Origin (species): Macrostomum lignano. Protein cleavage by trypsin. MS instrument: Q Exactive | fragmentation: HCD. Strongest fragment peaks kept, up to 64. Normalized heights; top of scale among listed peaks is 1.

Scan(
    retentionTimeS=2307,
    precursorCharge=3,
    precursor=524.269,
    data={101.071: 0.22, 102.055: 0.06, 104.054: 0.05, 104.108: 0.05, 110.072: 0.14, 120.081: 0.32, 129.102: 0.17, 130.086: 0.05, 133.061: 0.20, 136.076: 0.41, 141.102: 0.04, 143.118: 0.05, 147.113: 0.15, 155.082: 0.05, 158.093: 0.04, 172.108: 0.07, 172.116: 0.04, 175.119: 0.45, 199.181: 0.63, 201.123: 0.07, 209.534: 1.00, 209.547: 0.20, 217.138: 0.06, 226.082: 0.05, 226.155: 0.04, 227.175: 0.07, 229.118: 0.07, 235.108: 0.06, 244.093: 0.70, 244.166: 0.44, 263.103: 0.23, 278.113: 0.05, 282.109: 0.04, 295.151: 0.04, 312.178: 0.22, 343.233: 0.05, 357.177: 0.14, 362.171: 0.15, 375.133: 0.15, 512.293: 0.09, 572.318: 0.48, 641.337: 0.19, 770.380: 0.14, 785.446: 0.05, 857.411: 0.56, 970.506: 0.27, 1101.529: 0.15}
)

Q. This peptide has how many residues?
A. 13 residues long.

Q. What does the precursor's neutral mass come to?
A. 1569.785 Da, calculated as (m/z − 1.00728) × 3.

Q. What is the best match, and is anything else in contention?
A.
  ILDQMLSEESIHR (firm, 99%)

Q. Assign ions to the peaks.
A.
Imm-Q	101.071
Imm-E	102.055
Imm-M	104.054
Imm-H	110.072
y1-NH3	158.093
y1	175.119
a2	199.181
b2	227.175
y2-NH3	295.151
y2	312.178
int LDQ	357.177
int DQM	375.133
y4	512.293
y5	641.337
y6	770.380
y7	857.411
y9	1101.529

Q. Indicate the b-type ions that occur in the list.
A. b2.

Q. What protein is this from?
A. Nucleoside phosphorylase domain-containing protein (BOX15_Mlig020606g3, A0A267F8A0), residues 215 to 227 (not unique: other genes encoding it, 5).